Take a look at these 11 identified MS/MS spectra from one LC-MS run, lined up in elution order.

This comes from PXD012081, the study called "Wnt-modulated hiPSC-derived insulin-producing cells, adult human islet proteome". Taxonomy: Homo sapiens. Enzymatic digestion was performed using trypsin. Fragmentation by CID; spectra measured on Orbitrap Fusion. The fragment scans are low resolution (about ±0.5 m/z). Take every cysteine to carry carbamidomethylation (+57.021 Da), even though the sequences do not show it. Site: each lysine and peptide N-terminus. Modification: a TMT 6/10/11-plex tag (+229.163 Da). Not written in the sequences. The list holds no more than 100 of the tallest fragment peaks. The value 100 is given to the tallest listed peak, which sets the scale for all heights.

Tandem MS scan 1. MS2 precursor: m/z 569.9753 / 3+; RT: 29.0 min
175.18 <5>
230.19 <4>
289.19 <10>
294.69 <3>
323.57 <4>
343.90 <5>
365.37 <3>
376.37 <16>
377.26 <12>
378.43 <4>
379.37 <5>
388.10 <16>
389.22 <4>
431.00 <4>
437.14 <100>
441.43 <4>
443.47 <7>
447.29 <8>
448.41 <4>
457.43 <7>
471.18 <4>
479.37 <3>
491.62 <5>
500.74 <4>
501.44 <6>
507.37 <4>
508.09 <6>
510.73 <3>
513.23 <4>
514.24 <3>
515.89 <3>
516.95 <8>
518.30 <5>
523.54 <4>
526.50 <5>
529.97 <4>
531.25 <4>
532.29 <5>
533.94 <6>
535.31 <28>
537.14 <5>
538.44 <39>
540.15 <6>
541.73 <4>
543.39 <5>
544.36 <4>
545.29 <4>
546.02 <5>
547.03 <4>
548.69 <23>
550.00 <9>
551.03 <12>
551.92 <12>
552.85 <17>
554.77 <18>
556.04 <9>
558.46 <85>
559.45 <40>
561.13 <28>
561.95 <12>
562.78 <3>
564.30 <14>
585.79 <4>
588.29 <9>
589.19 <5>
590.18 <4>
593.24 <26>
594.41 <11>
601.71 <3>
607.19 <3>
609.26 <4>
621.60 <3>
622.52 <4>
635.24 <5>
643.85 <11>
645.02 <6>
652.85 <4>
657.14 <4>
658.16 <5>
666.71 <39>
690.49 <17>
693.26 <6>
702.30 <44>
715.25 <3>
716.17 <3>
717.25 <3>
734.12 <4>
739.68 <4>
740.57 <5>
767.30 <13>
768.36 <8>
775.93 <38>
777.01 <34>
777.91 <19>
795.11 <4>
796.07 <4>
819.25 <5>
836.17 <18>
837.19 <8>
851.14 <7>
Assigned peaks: [(437.14, "b4^2"), (558.46, "b6^2"), (702.30, "b9^2"), (666.71, "b8^2"), (593.24, "y5"), (836.17, "y7"), (690.49, "y10^2"), (564.30, "precursor-H2O^3"), (767.30, "b10^2"), (594.41, "y5 isotope"), (837.19, "y7 isotope"), (175.18, "y1")]
Ranked matches:
1. VKADQDSEAMR (99%)

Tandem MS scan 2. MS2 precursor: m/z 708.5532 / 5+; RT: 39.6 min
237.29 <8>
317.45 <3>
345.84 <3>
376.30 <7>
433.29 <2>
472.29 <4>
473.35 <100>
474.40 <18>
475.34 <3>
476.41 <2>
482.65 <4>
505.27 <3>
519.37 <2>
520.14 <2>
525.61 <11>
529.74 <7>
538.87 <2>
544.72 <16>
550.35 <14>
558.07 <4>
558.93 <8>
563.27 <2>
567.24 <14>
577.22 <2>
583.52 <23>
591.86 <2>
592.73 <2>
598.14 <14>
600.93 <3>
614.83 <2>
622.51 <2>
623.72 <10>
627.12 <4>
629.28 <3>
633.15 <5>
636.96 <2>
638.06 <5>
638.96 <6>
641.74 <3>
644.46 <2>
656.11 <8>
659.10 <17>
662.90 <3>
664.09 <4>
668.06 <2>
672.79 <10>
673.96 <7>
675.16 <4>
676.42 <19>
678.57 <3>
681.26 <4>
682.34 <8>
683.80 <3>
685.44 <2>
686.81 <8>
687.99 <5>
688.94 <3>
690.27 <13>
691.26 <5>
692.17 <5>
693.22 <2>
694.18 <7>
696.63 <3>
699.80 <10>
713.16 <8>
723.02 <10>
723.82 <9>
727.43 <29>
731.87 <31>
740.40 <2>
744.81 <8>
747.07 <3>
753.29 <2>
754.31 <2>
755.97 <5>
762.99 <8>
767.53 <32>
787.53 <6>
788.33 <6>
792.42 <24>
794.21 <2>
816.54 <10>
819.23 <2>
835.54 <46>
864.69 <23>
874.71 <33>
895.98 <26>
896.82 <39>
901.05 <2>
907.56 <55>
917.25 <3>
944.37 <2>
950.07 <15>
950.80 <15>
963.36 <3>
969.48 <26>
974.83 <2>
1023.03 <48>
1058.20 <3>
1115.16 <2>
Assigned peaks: [(473.35, "y2"), (907.56, "b18^3"), (1023.03, "b21^3"), (835.54, "b16^3"), (896.82, "b12^2"), (874.71, "y11^2"), (969.48, "b20^3"), (792.42, "b15^3"), (864.69, "b17^3"), (474.40, "y2 isotope"), (659.10, "b8^2"), (950.80, "b19^3"), (690.27, "y4"), (623.72, "b7^2"), (816.54, "b11^2"), (558.93, "b6^2"), (376.30, "y1"), (691.26, "y4 isotope"), (505.27, "a3")]
Ranked matches:
1. ESSPEKEAEEGCPEKESEEGCPK (99%)

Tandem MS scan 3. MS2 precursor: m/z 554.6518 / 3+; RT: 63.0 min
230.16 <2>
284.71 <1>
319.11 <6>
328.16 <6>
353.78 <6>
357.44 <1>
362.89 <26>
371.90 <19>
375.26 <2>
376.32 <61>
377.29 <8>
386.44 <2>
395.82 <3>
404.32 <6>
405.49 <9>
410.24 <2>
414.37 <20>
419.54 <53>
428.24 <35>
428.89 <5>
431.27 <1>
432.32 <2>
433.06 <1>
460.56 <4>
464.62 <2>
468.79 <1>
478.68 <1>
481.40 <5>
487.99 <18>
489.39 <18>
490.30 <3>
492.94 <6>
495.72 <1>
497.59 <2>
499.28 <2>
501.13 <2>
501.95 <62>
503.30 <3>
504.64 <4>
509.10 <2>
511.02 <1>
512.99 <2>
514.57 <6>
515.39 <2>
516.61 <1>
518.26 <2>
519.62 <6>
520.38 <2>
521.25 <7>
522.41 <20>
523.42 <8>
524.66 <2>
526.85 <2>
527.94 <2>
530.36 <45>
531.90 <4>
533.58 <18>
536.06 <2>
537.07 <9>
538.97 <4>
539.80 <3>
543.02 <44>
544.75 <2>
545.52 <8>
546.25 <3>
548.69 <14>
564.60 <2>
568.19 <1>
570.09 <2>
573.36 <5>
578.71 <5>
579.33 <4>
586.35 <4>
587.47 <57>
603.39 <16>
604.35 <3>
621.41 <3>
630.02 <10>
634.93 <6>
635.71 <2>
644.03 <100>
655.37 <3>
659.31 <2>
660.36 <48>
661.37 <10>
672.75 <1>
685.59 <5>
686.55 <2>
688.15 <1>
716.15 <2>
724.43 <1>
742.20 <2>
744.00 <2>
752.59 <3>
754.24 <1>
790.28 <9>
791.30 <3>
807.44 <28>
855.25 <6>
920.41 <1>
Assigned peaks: [(644.03, "b11^2"), (501.95, "b8^2"), (376.32, "y1"), (587.47, "b10^2"), (660.36, "y4"), (530.36, "b9^2"), (428.24, "b7^2"), (807.44, "y5"), (362.89, "b6-H2O^2"), (371.90, "b6^2"), (489.39, "y2"), (603.39, "y3"), (548.69, "precursor-H2O^3"), (661.37, "y4 isotope"), (377.29, "y1 isotope"), (328.16, "b5^2"), (481.40, "b3"), (586.35, "y3-NH3"), (655.37, "b5"), (490.30, "y2 isotope"), (604.35, "y3 isotope")]
Ranked matches:
1. GGHSSSLFGNIK (99%)

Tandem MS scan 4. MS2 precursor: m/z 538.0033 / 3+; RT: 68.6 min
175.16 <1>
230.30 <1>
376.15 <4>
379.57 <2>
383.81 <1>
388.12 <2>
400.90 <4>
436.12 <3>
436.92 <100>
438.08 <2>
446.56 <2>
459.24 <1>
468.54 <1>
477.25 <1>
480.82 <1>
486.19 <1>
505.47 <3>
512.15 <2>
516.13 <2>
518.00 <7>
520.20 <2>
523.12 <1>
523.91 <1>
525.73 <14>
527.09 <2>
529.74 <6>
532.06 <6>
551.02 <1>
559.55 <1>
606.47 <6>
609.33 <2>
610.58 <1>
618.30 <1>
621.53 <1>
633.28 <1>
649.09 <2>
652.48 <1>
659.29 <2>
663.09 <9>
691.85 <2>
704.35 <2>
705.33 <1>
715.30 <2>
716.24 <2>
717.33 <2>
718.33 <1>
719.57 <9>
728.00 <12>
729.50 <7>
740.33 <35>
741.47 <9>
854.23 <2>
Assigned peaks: [(436.92, "b4^2"), (740.33, "y6"), (719.57, "b9^2"), (741.47, "y6 isotope"), (663.09, "b8^2"), (729.50, "a3"), (532.06, "precursor-H2O^3"), (606.47, "b7^2"), (512.15, "y4-NH3")]
Ranked matches:
1. GLKDPNQLIR (99%)

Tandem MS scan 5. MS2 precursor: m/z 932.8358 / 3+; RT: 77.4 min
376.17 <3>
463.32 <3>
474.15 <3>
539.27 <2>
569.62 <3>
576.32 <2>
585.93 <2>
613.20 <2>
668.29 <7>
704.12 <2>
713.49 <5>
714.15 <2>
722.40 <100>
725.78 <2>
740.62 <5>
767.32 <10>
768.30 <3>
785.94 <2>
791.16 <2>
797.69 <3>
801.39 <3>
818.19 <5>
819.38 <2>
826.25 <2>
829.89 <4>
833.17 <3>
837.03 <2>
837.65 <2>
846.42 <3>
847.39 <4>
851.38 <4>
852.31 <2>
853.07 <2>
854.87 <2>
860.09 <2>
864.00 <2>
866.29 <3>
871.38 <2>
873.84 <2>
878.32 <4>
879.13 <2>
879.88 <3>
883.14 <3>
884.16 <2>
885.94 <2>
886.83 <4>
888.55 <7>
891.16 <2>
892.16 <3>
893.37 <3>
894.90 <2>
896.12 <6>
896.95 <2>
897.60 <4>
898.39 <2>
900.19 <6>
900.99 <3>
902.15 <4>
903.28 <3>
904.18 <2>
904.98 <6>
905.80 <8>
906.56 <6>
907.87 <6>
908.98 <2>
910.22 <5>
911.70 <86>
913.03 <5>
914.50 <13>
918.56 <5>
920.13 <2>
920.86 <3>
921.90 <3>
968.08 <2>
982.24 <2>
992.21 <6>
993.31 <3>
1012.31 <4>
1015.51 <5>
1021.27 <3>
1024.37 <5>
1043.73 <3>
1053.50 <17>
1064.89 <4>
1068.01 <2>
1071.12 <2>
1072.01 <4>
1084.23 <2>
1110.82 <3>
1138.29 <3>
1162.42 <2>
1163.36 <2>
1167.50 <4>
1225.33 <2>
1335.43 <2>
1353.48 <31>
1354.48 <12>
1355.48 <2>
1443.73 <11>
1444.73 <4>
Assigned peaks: [(722.40, "y12^2"), (1353.48, "b10"), (1354.48, "b10 isotope"), (1443.73, "y12"), (767.32, "b5"), (668.29, "b4"), (1024.37, "b7"), (1015.51, "y17^2"), (886.83, "y15^2"), (829.89, "y14^2"), (1444.73, "y12 isotope"), (1064.89, "y18^2"), (768.30, "b5 isotope"), (376.17, "y1"), (1138.29, "b8"), (1225.33, "b9"), (1162.42, "y9"), (1163.36, "y9 isotope")]
Ranked matches:
1. QNPVVEQNSQPPSGLSSNQLSK (99%)

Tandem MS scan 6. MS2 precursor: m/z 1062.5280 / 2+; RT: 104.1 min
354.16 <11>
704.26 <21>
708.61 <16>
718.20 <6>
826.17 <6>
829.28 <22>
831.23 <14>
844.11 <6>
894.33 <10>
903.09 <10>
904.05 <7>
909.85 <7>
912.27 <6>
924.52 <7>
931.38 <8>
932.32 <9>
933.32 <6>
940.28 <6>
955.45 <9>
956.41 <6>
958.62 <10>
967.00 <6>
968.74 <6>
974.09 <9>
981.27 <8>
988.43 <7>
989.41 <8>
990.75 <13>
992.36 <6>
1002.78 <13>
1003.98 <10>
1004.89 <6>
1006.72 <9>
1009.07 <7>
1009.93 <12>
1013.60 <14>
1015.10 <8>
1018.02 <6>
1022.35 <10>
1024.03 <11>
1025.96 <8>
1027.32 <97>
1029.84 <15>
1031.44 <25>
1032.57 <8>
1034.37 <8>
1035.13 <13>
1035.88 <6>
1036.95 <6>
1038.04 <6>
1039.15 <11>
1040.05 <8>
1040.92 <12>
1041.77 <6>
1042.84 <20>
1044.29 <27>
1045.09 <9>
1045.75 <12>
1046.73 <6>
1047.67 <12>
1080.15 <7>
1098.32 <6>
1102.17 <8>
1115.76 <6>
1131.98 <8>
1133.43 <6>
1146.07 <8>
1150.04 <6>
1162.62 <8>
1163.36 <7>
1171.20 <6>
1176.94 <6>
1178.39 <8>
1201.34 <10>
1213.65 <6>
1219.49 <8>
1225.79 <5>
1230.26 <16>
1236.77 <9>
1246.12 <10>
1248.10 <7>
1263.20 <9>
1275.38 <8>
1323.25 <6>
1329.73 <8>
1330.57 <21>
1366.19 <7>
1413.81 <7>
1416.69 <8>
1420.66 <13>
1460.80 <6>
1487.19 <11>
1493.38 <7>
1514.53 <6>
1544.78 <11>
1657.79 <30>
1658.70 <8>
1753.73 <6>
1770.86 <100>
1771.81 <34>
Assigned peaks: [(1770.86, "b13"), (1771.81, "b13 isotope"), (1657.79, "b12"), (704.26, "b4"), (708.61, "y6"), (1420.66, "y12"), (1544.78, "b11"), (354.16, "y3"), (894.33, "y7"), (1022.35, "y8"), (1658.70, "b12 isotope"), (1416.69, "b10"), (1213.65, "b9-NH3"), (1753.73, "b13-NH3")]
Ranked matches:
1. CQADAQAQQWQLLPHT (99%)

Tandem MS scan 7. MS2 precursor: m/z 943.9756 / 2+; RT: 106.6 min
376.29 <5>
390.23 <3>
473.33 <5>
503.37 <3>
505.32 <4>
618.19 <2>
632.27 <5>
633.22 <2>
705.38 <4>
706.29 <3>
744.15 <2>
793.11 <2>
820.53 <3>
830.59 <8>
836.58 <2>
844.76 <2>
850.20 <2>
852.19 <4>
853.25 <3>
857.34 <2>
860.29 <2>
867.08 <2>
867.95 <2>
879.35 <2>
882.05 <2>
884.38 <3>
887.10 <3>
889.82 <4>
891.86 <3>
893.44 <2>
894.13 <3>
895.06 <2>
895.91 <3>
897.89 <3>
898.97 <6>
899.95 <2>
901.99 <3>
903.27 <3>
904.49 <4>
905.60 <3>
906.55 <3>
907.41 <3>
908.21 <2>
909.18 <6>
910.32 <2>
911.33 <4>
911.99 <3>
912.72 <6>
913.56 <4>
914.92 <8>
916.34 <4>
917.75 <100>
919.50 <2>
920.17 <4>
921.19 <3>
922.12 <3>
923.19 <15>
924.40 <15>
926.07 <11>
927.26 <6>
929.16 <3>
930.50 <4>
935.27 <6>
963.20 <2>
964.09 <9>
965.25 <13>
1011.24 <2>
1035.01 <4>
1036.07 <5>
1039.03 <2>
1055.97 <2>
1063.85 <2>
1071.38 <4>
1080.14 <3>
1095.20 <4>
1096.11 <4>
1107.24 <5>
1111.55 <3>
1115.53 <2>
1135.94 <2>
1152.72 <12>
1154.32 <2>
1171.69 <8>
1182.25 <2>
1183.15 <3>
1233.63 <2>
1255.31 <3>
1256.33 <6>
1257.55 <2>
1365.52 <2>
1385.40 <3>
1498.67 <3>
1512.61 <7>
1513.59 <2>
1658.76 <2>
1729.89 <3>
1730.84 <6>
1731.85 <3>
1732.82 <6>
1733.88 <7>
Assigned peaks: [(923.19, "y6"), (964.09, "b6"), (632.27, "b3"), (376.29, "y1"), (505.32, "y2"), (705.38, "y4"), (390.23, "b1"), (633.22, "b3 isotope"), (1182.25, "b8"), (618.19, "y3")]
Ranked matches:
1. CLECGDAFSLEK (90%)

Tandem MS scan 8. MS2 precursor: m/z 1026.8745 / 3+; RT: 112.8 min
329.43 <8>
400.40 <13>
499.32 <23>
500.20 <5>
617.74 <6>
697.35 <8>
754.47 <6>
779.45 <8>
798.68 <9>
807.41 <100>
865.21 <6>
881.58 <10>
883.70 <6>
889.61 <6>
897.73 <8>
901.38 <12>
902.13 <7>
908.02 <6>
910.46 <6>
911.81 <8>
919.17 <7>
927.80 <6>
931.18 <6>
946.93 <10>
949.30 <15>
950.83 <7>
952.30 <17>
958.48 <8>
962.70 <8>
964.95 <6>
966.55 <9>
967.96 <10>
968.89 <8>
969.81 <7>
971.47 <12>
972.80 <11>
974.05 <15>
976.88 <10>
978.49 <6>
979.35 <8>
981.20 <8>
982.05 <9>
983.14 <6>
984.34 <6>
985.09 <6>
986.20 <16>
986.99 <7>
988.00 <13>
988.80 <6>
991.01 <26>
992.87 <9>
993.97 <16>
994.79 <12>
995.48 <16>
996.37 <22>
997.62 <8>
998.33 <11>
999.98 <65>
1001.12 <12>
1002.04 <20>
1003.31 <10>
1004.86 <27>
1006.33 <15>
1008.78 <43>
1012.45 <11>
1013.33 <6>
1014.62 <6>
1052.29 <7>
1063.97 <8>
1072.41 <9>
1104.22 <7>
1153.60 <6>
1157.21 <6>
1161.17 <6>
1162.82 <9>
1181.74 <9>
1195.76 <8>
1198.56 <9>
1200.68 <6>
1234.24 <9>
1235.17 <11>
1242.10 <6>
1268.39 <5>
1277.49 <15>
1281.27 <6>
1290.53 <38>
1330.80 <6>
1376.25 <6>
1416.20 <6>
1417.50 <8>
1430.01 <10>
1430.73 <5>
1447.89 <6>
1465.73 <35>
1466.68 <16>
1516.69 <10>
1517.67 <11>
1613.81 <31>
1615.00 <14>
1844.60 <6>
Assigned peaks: [(807.41, "y16^2"), (1290.53, "y26^2"), (1465.73, "b13"), (1613.81, "y16"), (499.32, "b3"), (1466.68, "b13 isotope"), (1277.49, "b11"), (1615.00, "y16 isotope"), (400.40, "b2"), (971.47, "b19^2"), (901.38, "y18^2"), (1517.67, "y15 isotope"), (1516.69, "y15"), (1162.82, "b10 or y23^2"), (1195.76, "b23^2"), (1063.97, "y21^2"), (697.35, "b5"), (1417.50, "b27^2"), (754.47, "b6"), (617.74, "y11^2"), (1447.89, "b13-H2O"), (1242.10, "y25^2"), (500.20, "b3 isotope")]
Ranked matches:
1. VAVPTGPTPLDSTPPGGAPHPLTGQEEAR (99%)

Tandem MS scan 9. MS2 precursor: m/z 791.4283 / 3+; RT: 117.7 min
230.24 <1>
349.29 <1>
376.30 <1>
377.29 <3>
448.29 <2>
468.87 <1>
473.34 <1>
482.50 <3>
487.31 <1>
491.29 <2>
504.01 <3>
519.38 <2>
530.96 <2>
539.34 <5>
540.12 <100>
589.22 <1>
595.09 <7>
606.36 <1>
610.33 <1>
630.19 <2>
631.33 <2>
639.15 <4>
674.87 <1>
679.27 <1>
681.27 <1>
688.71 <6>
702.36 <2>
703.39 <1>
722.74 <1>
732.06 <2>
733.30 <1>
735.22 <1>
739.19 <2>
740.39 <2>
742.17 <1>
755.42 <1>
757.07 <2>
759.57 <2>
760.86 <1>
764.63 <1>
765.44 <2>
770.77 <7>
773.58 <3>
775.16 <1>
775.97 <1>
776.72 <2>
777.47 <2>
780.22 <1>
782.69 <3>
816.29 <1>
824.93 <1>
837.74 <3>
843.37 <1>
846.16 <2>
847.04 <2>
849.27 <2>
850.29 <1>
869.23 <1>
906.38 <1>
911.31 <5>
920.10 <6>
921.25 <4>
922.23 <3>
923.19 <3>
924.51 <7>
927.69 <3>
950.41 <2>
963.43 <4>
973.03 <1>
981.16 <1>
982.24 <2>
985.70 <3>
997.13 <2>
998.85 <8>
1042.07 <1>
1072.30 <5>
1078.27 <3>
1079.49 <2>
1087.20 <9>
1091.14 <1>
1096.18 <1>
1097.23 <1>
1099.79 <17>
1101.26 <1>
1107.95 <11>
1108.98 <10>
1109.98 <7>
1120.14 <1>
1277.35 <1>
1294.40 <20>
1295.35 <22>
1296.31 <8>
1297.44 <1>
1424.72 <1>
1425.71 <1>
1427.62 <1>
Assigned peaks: [(1294.40, "y11"), (1099.79, "b16^2"), (998.85, "y16^2"), (920.10, "b13^2"), (963.43, "b5"), (985.70, "b14^2"), (377.29, "b1"), (927.69, "y14^2"), (448.29, "b2")]
Ranked matches:
1. FAASKDPTVSQTFMLDR (99%)

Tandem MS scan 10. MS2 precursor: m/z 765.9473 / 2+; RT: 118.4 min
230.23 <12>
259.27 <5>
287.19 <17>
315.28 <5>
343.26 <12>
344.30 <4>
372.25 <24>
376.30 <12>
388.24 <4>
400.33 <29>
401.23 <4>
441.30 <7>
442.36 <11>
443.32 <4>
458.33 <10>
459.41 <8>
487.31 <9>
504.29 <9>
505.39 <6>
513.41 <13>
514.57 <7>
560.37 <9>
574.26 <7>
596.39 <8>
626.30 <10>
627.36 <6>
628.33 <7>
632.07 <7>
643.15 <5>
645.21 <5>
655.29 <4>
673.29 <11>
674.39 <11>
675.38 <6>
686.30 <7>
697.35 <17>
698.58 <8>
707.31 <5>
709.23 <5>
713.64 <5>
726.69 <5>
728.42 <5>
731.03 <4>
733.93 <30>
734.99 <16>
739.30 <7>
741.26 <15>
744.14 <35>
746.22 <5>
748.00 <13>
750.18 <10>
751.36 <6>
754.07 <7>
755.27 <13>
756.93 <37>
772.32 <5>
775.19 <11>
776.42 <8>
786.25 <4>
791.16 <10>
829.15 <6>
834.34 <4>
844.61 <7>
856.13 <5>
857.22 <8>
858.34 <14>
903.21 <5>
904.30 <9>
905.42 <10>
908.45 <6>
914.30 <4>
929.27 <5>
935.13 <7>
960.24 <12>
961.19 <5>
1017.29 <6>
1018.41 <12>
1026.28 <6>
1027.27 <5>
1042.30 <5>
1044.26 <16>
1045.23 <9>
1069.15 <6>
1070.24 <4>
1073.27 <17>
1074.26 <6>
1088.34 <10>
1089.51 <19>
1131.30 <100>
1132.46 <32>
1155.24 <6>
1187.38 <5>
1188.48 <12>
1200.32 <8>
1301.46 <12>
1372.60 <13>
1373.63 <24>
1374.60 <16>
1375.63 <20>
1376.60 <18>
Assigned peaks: [(756.93, "precursor-H2O^2"), (744.14, "a6"), (1073.27, "b9"), (1044.26, "y10"), (858.34, "y8"), (960.24, "b8"), (673.29, "b5"), (1045.23, "y10 isotope"), (487.31, "b3"), (1200.32, "y12"), (574.26, "b4"), (754.07, "b6-H2O"), (1074.26, "b9 isotope"), (1026.28, "y10-H2O"), (772.32, "b6"), (903.21, "b7"), (961.19, "b8 isotope"), (645.21, "a5"), (655.29, "b5-H2O")]
Ranked matches:
1. TGVSVVMGIPSVR (99%)

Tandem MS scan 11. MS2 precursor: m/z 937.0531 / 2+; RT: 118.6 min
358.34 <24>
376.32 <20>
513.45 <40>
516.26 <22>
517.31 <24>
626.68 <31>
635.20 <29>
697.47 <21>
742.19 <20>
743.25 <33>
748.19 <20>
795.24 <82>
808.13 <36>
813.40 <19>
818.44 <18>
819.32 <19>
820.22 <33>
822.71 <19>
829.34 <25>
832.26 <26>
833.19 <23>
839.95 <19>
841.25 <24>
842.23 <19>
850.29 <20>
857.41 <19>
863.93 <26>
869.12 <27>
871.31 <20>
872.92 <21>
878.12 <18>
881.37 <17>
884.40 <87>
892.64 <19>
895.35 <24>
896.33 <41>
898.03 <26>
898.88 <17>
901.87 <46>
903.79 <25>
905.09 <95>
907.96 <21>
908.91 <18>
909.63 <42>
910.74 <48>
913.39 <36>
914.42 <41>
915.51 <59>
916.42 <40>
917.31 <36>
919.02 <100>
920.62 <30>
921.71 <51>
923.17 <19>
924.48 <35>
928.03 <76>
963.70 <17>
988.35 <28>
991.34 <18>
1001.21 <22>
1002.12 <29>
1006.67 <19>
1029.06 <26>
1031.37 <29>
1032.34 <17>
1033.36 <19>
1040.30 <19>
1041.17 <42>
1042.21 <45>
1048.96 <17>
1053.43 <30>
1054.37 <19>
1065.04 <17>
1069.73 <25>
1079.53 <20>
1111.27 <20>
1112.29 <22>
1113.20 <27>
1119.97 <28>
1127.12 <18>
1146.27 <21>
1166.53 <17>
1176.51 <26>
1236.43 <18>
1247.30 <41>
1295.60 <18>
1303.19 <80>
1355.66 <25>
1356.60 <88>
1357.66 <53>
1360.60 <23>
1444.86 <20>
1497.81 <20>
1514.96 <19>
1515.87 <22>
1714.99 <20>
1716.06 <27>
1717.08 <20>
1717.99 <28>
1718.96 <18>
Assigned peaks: [(928.03, "precursor-H2O^2"), (513.45, "b3"), (820.22, "y5"), (626.68, "b4"), (1053.43, "b8"), (1176.51, "y8"), (358.34, "y1-H2O"), (1360.60, "y10"), (697.47, "b5"), (376.32, "y1"), (1497.81, "b12"), (1054.37, "b8 isotope"), (1295.60, "b10"), (1166.53, "b9")]
Ranked matches:
1. ALVIAQNNIEMAK (99%)